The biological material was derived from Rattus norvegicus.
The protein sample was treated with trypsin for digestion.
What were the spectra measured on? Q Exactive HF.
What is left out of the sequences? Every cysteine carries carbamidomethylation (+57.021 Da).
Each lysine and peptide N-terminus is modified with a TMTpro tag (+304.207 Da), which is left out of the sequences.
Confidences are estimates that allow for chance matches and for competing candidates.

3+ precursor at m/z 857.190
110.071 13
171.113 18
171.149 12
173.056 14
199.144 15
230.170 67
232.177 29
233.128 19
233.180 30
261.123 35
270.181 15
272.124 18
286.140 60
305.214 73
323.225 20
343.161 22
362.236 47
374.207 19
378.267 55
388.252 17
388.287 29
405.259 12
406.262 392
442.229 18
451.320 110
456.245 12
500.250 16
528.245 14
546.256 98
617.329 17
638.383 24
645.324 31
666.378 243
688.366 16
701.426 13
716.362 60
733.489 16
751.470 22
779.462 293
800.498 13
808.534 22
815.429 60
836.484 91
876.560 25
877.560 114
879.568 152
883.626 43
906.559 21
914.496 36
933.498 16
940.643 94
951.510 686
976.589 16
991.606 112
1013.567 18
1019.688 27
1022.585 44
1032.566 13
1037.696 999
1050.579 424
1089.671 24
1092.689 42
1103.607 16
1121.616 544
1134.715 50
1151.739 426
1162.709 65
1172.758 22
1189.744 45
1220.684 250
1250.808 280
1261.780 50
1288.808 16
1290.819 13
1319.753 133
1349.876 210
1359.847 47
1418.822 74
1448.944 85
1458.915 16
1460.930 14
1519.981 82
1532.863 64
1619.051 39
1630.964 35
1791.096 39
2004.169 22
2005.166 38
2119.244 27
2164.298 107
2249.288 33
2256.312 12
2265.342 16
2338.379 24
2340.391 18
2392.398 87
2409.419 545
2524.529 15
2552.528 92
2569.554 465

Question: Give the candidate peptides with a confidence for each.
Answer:
#1 TPYLGDVAVVVNPGKK	secure

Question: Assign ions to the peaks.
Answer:
1037.696 → y4
951.510 → b6
1121.616 → b8
2569.554 → precursor
1151.739 → y5
1050.579 → b7
406.262 → b1
779.462 → b4
1250.808 → y6
1220.684 → b9
666.378 → b3
1349.876 → y7
1319.753 → b10
451.320 → y1
2164.298 → y15
546.256 → internal-PYLGD
940.643 → y3
836.484 → b5
1448.944 → y8
1519.981 → y9
1418.822 → b11
305.214 → whole tag
1532.863 → b12
286.140 → internal-LGD
378.267 → a1
1134.715 → y5-NH3
1022.585 → a7
883.626 → y2
1619.051 → y10
1791.096 → y12
261.123 → internal-PY
645.324 → internal-PYLGDV
1019.688 → y4-H2O
2119.244 → b15
638.383 → a3
751.470 → a4
343.161 → internal-GDVA
233.128 → internal-PY-CO
374.207 → internal-PYL
171.113 → internal-LG
272.124 → internal-GDV
1103.607 → b8-H2O
933.498 → b6-H2O
270.181 → internal-VAV
199.144 → internal-VV
173.056 → internal-GD
701.426 → internal-NPGK
1032.566 → b7-H2O
171.149 → internal-VV-CO

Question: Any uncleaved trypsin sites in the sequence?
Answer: 1 in total, after K15.

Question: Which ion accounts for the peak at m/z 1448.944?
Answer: m/z 1448.944: y8, the last 8 residues (VVVNPGKK), charge 1+.